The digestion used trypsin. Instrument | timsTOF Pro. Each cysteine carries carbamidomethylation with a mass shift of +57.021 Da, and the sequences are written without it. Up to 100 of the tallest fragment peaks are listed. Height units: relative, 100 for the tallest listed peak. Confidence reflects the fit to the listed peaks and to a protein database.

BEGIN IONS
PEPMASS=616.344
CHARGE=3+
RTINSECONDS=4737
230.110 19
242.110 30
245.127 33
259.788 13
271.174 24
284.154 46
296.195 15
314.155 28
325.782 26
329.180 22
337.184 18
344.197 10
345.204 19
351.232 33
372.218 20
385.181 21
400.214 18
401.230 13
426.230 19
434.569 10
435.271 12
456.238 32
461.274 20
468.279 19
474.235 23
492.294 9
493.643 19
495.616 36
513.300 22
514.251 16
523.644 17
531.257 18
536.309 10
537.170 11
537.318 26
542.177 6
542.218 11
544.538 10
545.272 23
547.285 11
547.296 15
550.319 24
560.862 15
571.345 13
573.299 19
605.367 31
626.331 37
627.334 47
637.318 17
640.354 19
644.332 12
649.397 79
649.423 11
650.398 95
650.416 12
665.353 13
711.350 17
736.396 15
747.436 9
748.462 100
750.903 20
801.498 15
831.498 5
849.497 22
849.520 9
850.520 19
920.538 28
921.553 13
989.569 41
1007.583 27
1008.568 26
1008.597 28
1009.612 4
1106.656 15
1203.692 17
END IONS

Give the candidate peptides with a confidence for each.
{"LMVTGAAPVSATVLTFLR": "99%"}

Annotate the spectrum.
230.11 → internal TGA
245.13 → b2
271.17 → y2-NH3
329.18 → internal VTGA
344.20 → b3
435.27 → y3
456.24 → internal PVSAT
536.31 → y4
573.30 → b6
626.33 → b7-H2O
644.33 → b7
649.40 → y5
748.46 → y6
831.50 → y7-H2O
849.52 → y7
920.54 → y8
989.57 → y9-H2O
1007.58 → y9
1106.66 → y10
1203.69 → y11

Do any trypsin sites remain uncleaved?
No, none.

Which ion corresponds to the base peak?
m/z 748.462 is identified as y6, representing the last 6 residues (VLTFLR), charge 1+.

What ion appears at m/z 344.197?
m/z 344.197 = b3; the first 3 residues (LMV), charge 1+.